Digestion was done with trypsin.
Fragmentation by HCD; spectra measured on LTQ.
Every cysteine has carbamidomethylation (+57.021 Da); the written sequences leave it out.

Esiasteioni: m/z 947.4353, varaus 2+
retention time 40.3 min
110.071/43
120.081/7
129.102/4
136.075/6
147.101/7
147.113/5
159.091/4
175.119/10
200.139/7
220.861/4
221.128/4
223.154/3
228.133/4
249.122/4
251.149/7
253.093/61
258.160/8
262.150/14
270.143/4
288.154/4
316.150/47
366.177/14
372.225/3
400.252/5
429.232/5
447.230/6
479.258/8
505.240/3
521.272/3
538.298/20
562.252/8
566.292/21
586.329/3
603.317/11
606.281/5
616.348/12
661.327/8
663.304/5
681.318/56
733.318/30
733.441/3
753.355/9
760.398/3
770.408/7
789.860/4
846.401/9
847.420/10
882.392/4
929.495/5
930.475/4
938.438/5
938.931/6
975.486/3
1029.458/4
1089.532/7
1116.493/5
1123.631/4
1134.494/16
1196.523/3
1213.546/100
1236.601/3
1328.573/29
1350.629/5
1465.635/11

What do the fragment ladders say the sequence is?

Precursor: m/z 947.4353; charge: 2+; neutral mass: 1892.856 Da.

y series, C-terminal residue first, counted from water plus a proton (19.018):
y1 175.119: +156.101 = R
y2 262.150: +87.031 = S
y4 505.240: +243.090 = possibly D + Q, or E + N, or G + W (order not shown)
y5 606.281: +101.041 = T
y6 753.355: +147.074 = F
y7 882.392: +129.037 = E
y8 1029.458: +147.066 = F
y9 1116.493: +87.035 = S
y10 1213.546: +97.053 = P
y11 1328.573: +115.027 = D
y12 1465.635: +137.062 = H
Remainder from the last y ion to MH+: 428.23 = residues left unassigned

b ions: N-terminus first, starting mass one proton (1.007):
b ion 316.150: +315.143 = residues left unassigned
b ion 429.232: +113.082 = L/I
b ion 566.292: +137.060 = H
b ion 681.318: +115.026 = D

Putting the steps together: (315.143 Da)LHDPSFEFT(243.090 Da)SR. This is not a full sequence. Read L as L or I.

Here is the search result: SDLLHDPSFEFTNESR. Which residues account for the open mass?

- SDL: calculated 315.143, observed 315.143
- NE: calculated 243.086, observed 243.090
Calculated mass 1892.854 Da; observed 1892.856 Da.

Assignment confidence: secure, 99%
Assignments:
1213.546	y10
253.093	internal-HD
681.318	b6
316.150	b3
110.071	imm(H)
733.318	y12++
1328.573	y11
566.292	b5
538.298	a5
366.177	internal-LHD
262.150	y2
1465.635	y12
175.119	y1
846.401	y14++
753.355	y6
479.258	internal-DLLH
562.252	b10-H2O++
120.081	imm(F)
251.149	internal-LH
606.281	y5
1116.493	y9
429.232	b4
663.304	b6-H2O
789.860	y13++
882.392	y7
288.154	a3
221.128	internal-FT-CO
249.122	internal-FT
1029.458	y8
505.240	y4
223.154	internal-LH-CO
1196.523	y10-NH3